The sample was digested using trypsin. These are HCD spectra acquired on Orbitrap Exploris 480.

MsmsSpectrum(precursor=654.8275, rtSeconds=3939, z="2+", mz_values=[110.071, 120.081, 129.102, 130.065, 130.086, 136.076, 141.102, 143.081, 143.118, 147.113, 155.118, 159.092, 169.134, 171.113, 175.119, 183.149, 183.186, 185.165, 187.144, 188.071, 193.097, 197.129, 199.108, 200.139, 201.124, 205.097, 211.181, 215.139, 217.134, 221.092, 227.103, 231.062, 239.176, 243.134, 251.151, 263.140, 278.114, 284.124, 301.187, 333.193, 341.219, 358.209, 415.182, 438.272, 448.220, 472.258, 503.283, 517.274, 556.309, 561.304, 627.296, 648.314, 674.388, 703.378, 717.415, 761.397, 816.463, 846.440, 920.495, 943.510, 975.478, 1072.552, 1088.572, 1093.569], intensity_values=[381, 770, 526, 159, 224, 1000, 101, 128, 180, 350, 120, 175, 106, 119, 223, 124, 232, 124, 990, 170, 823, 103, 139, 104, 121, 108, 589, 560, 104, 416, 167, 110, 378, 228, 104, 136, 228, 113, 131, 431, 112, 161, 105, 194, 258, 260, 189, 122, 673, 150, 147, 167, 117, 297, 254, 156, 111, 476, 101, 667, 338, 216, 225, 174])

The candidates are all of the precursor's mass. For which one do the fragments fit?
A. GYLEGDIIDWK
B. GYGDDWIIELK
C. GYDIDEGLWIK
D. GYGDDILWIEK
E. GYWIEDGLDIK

Answer: A

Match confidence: 0.99
Fragment matches: y1 (147.113) | y2 (333.193) | y3 (448.220) | y4 (561.304) | y5 (674.388) | y7 (846.440) | y8 (975.478) | y9 (1088.572) | b2 (221.092) | y1-18 (129.102) | y1-17 (130.086) | a2 (193.097) | int. LEGD (415.182) | immonium Y (136.076) | immonium W (159.092)